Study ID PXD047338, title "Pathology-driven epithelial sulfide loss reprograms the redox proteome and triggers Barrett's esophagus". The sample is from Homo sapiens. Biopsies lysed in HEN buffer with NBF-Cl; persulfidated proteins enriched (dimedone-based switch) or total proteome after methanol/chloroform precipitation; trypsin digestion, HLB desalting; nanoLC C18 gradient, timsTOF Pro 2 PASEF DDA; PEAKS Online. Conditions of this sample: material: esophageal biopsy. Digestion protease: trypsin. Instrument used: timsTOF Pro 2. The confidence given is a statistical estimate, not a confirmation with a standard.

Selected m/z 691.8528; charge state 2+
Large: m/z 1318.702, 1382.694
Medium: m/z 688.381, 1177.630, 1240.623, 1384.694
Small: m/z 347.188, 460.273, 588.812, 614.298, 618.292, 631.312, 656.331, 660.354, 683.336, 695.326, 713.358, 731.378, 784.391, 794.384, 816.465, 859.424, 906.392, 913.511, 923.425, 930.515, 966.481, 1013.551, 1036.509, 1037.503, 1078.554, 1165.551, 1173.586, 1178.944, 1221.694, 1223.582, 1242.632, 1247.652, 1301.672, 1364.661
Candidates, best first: {"AAYM[+15.9949]NKVELEAK": "99%"}
PTMs: oxidation on M4
Elemental formula: C60H99N15O20S
Explained intensity: 59%
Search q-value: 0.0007
Neutral mass: 1381.691 Da
Termini: one end was not made by the enzyme
Fragment assignments: [(347.188, "y3 +EAK"), (460.273, "y4 +L"), (688.381, "y6 +VE"), (930.515, "y8 +NK"), (1240.623, "y10 +YM[+15.9949]"), (656.331, "y11^2 +A"), (695.326, "b6"), (794.384, "b7 +V"), (923.425, "b8 +E"), (1036.509, "b9 +L"), (1165.551, "b10 +E"), (913.511, "y8-NH3"), (1013.551, "y9-CH4SO"), (1223.582, "y10-NH3"), (1247.652, "y11-CH4SO"), (859.424, "b8-CH4SO"), (906.392, "b8-NH3"), (683.336, "prec-NH3^2"), (1382.694, "prec")]